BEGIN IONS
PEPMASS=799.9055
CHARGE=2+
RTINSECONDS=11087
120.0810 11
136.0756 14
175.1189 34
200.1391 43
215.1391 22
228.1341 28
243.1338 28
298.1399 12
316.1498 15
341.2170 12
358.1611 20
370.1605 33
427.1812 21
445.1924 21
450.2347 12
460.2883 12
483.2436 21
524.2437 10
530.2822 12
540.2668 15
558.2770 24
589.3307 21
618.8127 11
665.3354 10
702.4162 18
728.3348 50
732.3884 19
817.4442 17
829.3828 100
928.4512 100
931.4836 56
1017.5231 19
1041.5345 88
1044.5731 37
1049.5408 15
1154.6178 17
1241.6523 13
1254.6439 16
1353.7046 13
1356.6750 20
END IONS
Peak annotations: y1 +R at 175.12, y4 +AYD at 524.24, y6 +GF at 728.33, y7 +T at 829.38, y8 +V at 928.45, y9 +L at 1041.53, y10 +L at 1154.62, y11 +S at 1241.65, y12 +D at 1356.68, b2 +LE at 243.13, b3 +D at 358.16, b4 +S at 445.19, b5 +L at 558.28, b4-H2O at 427.18, b5-H2O at 540.27, a2 at 215.14, a5 at 530.28, int DSL-H2O at 298.14, int DSL at 316.15, imm. F at 120.08, imm. Y at 136.08
Assignment: LEDSLLVTGFAYDR (0.99)
Formula: C72H111N17O24 | Calculated mass: 1597.7988 Da | Error: -1.5 ppm | Intensity explained: 61% | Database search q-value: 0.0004 | Precursor neutral mass: 1597.796 Da

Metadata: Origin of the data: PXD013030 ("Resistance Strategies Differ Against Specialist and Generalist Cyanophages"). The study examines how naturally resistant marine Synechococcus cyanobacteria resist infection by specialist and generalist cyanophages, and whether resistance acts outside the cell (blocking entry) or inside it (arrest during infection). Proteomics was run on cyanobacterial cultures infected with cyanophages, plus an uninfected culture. Conditions of this sample: organism: Synechococcus; treatment: cyanophage infection. The digesting enzyme was trypsin. The measurements used Q Exactive as the mass spectrometer and HCD for fragmentation.